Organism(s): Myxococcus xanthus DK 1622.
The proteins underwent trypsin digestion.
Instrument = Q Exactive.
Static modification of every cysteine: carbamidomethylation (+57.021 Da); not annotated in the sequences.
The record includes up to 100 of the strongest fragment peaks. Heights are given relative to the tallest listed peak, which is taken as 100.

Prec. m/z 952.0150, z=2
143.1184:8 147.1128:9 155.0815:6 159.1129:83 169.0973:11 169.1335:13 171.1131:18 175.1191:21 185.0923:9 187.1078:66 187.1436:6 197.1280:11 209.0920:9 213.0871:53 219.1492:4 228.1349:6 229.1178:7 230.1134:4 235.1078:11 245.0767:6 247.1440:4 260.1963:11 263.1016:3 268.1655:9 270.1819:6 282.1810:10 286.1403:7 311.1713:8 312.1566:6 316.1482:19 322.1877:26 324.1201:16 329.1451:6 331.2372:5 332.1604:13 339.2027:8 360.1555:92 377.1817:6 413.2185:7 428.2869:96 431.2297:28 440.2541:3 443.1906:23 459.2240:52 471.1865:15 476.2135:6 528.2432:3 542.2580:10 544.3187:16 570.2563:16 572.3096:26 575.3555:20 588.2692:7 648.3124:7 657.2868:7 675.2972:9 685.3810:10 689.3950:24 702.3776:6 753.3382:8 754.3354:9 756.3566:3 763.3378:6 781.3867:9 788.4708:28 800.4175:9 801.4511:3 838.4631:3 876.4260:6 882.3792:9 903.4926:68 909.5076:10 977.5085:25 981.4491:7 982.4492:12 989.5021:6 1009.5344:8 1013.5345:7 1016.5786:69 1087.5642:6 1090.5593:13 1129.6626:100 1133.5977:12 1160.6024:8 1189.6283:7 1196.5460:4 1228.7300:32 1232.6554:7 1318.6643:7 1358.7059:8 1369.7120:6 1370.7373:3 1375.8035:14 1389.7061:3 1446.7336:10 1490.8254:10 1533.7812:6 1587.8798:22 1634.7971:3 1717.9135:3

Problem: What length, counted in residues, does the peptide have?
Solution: 17 residues in total.

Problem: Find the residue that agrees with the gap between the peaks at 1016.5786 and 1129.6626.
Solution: A residue mass of 113.0841, that of leucine or isoleucine (L/I), matches the observed gap of 113.0840.

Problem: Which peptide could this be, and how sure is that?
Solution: SVEPDFVLIDVNFPALK 99%

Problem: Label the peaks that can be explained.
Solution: y10 1129.66, y4 428.29, internal PDF 360.16, a2 159.11, y9 1016.58, y8 903.49, b2 187.11, internal PD 213.09, internal PDFV 459.22, y11 1228.73, y7 788.47, internal PDFVL 572.31, y6 689.40, y14 1587.88, y5 575.36, b3 316.15, y12 1375.80, y2 260.20, internal DF-CO 235.11, b2-H2O 169.10, internal PAL 282.18, y13 1490.83, b6 675.30, internal PD-CO 185.09, y1 147.11, internal VE 229.12, b6-H2O 657.29, internal DVNF 476.21, internal DVN 329.15, y3 331.24, internal FV 247.14, internal FV-CO 219.15, b7-H2O 756.36, internal DF 263.10